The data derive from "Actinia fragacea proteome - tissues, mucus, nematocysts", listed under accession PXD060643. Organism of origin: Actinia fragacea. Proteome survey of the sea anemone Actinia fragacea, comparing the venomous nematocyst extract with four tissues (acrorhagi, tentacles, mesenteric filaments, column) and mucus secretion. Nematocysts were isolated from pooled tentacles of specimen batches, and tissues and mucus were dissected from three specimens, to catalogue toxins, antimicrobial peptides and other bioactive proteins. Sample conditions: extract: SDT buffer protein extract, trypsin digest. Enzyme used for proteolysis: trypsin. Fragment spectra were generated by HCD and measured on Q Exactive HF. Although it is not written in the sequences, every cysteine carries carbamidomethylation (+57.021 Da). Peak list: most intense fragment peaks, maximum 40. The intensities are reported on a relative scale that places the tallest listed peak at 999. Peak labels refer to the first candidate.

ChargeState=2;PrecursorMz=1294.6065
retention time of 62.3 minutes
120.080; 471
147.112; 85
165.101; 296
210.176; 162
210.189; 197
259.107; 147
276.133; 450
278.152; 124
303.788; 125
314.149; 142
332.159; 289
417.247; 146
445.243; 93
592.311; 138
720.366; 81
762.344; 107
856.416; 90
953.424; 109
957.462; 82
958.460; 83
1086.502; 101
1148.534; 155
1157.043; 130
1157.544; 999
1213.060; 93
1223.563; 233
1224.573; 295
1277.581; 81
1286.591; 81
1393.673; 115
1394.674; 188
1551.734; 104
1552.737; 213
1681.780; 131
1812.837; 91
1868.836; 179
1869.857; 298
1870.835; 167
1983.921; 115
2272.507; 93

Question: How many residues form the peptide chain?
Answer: Length: 23 residues.

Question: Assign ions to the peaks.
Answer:
147.112,y1+
278.152,y2+
592.311,y5+
856.416,y7+
957.462,y8+
1086.502,y9+
1223.563,y10+
1393.673,y12+
1551.734,y14+
1868.836,y17+
1157.043,y21++
276.133,b2+
720.366,b6+
1148.534,y21-NH3++
259.107,b2-NH3+
314.149,int PSF-H2O
332.159,int PSF
445.243,int PSFL
120.080,imm(F)
958.460,y8+ iso1
1224.573,y10+ iso1
1394.674,y12+ iso1

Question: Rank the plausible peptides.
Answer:
  FQPSFLGMESAGIHETTYNSIMK (99%)